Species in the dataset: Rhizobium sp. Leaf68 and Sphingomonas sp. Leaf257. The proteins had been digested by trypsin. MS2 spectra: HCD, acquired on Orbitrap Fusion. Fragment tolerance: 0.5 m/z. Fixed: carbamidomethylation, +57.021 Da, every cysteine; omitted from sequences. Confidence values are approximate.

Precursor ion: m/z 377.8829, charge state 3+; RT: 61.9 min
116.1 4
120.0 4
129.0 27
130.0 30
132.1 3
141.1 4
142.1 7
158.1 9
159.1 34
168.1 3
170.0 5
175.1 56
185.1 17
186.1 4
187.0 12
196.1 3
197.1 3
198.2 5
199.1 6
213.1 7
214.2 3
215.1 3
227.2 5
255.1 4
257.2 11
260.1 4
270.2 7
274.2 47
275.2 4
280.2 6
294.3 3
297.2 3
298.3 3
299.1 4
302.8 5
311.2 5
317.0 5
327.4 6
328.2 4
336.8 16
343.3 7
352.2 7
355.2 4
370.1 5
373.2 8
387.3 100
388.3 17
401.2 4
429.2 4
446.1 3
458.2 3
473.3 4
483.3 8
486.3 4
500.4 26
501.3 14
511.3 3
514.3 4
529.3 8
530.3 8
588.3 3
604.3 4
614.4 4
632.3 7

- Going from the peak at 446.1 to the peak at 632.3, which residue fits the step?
  Observed difference: 186.2. Matching residue: tryptophan (W). Residue mass: 186.1.

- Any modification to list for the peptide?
  The answer is no.

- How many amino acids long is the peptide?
  Residue count: 9.

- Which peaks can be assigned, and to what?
  158.1 y1-NH3; 159.1 immonium W; 175.1 y1; 257.2 y2-NH3; 260.1 b2; 274.2 y2; 299.1 b3-H2O; 373.2 b6²⁺; 387.3 y3; 388.3 y3+i; 446.1 b4; 500.4 y4; 632.3 b5

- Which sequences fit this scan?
  - MKGEWLLVR | almost certain, 99%

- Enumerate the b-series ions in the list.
  b2, b4, b5 and b6.

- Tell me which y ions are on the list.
  y1, y2, y3 and y4.

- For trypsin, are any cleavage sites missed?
  The count is 1, after K2.